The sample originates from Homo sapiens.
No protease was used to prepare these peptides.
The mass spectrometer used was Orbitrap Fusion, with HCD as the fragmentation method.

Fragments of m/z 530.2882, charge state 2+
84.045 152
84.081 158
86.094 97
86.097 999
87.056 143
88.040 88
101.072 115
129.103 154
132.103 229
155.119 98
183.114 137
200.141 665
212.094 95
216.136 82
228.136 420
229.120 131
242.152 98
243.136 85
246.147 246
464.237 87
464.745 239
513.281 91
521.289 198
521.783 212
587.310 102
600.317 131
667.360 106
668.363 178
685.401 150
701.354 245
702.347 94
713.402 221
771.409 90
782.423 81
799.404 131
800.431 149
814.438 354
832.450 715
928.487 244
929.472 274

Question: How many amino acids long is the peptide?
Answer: Residues: 9.

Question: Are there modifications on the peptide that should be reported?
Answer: No modification to report.

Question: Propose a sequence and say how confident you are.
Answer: NLSKEEINL (confidence 95%) / SKNLEELNI (confidence 5%)
Different peptides fit this precursor.

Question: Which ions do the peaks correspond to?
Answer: 86.10 immonium L/I, 832.45 y7, 200.14 a2, 228.14 b2, 814.44 b7, 246.15 y2, 701.35 b6, 928.49 b8, 464.75 b8^2, 132.10 y1, 521.78 precursor-NH3^2, 521.29 precursor-H2O^2, 84.08 immonium K-NH3, 84.05 immonium E-H2O, 87.06 a1, 229.12 y2-NH3, 243.14 internal-EI, 216.14 internal-SK
Probable second peptide in the scan: RINESLSQL, 2+, precursor 530.29. Ions: 513.28 b4, 600.32 b5, 713.40 b6, 800.43 b7